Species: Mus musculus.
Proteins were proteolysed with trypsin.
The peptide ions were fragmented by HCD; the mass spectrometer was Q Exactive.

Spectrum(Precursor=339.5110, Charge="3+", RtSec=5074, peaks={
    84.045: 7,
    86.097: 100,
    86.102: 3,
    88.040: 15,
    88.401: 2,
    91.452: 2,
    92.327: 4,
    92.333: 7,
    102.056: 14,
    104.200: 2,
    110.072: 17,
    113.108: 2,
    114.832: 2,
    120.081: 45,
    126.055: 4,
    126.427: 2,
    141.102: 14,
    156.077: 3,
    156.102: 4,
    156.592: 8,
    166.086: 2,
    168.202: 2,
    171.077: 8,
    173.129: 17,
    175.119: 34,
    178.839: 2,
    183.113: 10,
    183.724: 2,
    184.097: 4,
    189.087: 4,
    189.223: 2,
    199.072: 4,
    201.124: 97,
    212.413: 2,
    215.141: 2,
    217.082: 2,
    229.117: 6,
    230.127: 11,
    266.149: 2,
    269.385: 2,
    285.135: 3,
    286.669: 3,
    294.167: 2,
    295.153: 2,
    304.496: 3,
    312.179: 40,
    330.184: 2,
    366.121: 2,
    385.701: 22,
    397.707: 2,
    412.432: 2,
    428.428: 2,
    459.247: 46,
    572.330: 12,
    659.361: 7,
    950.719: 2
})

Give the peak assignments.
imm. L/I	86.097
a(2)	201.124
y(3)	459.247
imm. F	120.081
y(2)	312.179
y(1)	175.119
y(6)-H2O²⁺	385.701
imm. H	110.072
a(1)	88.040
imm. E	102.056
y(4)	572.330
y(3)²⁺	230.127
y(2)²⁺	156.592
imm. E-H2O	84.045
y(5)	659.361
b(2)	229.117
internal-ES-CO	189.087
internal-ES-H2O	199.072
internal-FH	285.135
y(4)²⁺	286.669
y(5)²⁺	330.184
internal-ES	217.082
y(2)-NH3	295.153
y(2)-H2O	294.167

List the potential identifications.
DLESLFHR - 99%

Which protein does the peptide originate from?
Lamin-B2 (Lmnb2, P21619), residues 129 to 136.

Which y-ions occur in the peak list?
y1, y2, y3, y4 and y5.